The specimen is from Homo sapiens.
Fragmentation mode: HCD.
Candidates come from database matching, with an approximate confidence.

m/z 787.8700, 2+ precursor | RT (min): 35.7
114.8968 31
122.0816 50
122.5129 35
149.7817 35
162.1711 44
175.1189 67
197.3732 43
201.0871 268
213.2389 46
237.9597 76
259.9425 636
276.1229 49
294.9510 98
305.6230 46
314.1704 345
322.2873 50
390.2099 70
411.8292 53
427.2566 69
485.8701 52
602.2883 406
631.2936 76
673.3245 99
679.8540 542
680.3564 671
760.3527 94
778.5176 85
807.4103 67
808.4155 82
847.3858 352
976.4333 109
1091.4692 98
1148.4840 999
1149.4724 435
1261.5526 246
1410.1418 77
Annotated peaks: y1 175.1189 | y3 390.2099 | y5 602.2883 | y6 673.3245 | y7 760.3527 | y8 847.3858 | y9 976.4333 | y10 1091.4692 | y11 1148.4840 | y12 1261.5526 | y12++ 631.2936 | b2 201.0871 | b3 314.1704 | b4 427.2566
Assignment: EALIGDESSAPDSQR
Confidence: very high, 99%
PTMs: none | Elemental formula: C63H103N19O28 | Monoisotopic mass: 1573.7220 Da | Precursor mass error: +2.2 ppm | Explained intensity: 50% | Bond coverage: 11 of 14 | Neutral mass: 1573.725 Da | Stretches of unproven order: E1-A2, P11-D12, S13-Q14